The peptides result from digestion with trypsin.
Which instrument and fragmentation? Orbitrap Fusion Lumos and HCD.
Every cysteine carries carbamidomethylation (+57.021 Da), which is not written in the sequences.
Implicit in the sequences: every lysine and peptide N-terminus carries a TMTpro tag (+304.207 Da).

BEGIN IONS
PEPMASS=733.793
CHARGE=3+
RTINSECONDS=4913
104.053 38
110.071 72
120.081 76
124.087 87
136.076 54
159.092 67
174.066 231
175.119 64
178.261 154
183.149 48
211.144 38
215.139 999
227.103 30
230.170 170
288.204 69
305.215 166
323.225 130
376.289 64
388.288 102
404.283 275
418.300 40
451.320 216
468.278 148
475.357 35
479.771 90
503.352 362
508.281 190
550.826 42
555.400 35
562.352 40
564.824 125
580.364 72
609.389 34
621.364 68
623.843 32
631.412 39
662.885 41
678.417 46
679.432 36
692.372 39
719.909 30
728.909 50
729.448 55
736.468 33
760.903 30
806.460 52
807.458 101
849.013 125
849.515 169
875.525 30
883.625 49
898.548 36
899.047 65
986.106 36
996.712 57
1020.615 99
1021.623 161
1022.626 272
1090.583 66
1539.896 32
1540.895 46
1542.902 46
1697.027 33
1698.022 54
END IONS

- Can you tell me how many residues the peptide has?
  11 residues in total.

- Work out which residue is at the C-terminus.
  K (lysine).

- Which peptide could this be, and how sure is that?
  VVPEMTEILKK
ID confidence: 0.99

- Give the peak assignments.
  imm. M at 104.053 | tag ion at 305.215 | a1 at 376.289 | b1 at 404.283 | y1 at 451.320 | a2 at 475.357 | b2 at 503.352 | y4(2+) at 555.400 | b4 at 729.448 | y9(2+) at 849.013 | y9(2+) M+1 at 849.515 | y2 at 883.625 | y10(2+) at 898.548 | y10(2+) M+1 at 899.047 | y3 at 996.712 | b7 at 1090.583 | y9 at 1697.027 | y9 M+1 at 1698.022

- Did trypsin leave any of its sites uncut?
  1 found, after K10.

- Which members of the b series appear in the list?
  b1, b2, b4 and b7.

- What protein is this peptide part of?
  Electron transfer flavoprotein subunit alpha, mitochondrial (Etfa, Q99LC5), residues 322 to 332.

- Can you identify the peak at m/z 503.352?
  The peak at m/z 503.352 comes from b2, that is, the first 2 residues (VV), charge 1+.